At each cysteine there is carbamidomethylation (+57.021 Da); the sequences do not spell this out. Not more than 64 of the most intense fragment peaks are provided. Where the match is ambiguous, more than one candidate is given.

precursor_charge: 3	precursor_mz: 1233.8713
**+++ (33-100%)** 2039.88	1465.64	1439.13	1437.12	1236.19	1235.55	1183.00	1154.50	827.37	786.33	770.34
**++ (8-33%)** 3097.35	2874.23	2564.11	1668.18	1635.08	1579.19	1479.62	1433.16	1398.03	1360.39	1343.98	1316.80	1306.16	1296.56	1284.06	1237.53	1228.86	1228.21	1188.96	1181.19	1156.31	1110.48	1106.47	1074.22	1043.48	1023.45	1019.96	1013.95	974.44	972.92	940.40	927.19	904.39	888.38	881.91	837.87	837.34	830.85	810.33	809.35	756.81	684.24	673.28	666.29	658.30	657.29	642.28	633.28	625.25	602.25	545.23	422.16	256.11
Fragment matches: 657.29 (y(5)), 786.33 (y(6) +E), 837.34 (y(15)++), 2039.88 (y(19)), 1437.12 (y(28)++), 1465.64 (y(29)++ +G), 545.23 (b(6)), 602.25 (b(7) +G), 770.34 (b(9) +PA), 827.37 (b(10) +G), 940.40 (b(11) +P[+15.9949]), 1110.48 (b(13) +P[+15.9949]G), 756.81 (y(13)-NH3++), 809.35 (b(10)-H2O), 810.33 (b(10)-NH3), 1228.21 (precursor-NH3+++)
Candidates:
  GSQGSQGPAGP[+15.9949]P[+15.9949]GP[+15.9949]P[+15.9949]GPP[+15.9949]GPP[+15.9949]GVSGGGYDFGFEGDFYR, doubtful, 15%
  GSQGSQGPAGP[+15.9949]P[+15.9949]GPP[+15.9949]GP[+15.9949]P[+15.9949]GPP[+15.9949]GVSGGGYDFGFEGDFYR, doubtful, 15%
Localization is not certain.
Measured neutral mass: 3698.592 Da

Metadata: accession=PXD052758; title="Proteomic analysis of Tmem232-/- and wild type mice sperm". The sample was prepared from Mus musculus. The sample: material: sperm from caudal epididymis; time: 8 weeks old; multiplexed genotypes: Tmem232 knockout and wild type. Digestion enzyme: trypsin. Instrument used: timsTOF Pro. Where isotope peaks gave a fragment's charge, it was converted to its singly charged m/z.